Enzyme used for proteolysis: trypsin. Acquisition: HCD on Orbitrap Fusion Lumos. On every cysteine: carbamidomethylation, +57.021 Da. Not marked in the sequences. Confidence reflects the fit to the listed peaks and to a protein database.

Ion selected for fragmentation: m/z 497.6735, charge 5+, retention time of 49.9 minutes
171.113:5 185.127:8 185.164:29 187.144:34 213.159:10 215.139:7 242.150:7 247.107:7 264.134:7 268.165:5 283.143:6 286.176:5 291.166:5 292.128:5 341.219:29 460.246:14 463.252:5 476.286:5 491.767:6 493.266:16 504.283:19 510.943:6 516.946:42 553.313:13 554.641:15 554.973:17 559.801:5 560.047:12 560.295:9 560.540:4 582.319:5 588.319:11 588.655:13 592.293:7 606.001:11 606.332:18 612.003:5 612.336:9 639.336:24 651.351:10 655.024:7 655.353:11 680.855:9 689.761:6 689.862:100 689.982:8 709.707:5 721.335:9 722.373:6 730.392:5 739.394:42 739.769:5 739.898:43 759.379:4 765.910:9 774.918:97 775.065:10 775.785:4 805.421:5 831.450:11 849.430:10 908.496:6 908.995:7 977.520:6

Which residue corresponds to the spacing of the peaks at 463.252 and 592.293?
The residue mass of glutamate (E) is 129.043, which matches the gap of 129.041.

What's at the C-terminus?
That is lysine (K).

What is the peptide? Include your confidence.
{"VIQYFATIAVTGDKKKEEATSGK": 0.99}

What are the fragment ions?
{"171.113": "internal-AV", "185.127": "internal-IA", "185.164": "a2+", "187.144": "internal-TI-CO", "213.159": "b2+", "215.139": "internal-TI", "242.150": "internal-IQ", "264.134": "internal-QY-CO", "268.165": "internal-ATI-H2O", "286.176": "internal-ATI", "291.166": "y3+", "292.128": "internal-QY", "341.219": "b3+", "460.246": "y13+++", "463.252": "y5+", "476.286": "a4+", "493.266": "y14+++", "504.283": "b4+", "516.946": "y15+++", "553.313": "y10++", "554.641": "y16+++", "554.973": "y16+++ isotope", "588.319": "y17+++", "588.655": "y17+++ isotope", "592.293": "y6+", "612.003": "y18+++", "612.336": "y18+++ isotope", "639.336": "y12++", "651.351": "b5+", "680.855": "y13-H2O++", "689.862": "y13++", "721.335": "y7+", "730.392": "y14-H2O++", "739.394": "y14++", "739.898": "y14++ isotope", "765.910": "y15-H2O++", "774.918": "y15++", "805.421": "b7-H2O+", "831.450": "y16++", "849.430": "y8+", "908.496": "y18-H2O++", "908.995": "y18-NH3++", "977.520": "y9+"}

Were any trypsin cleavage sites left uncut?
Yes, 3: after K14, K15 and K16.

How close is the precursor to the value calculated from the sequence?
theoretical_mz=497.6727; error=+1.6 ppm.

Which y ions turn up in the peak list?
y3, y5, y6, y7, y8, y9, y10, y12, y13, y14, y15, y16, y17 and y18.

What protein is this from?
Myosin-2 (Myh2, G3UW82), residues 192 to 214; it is shared, with other genes numbering 1.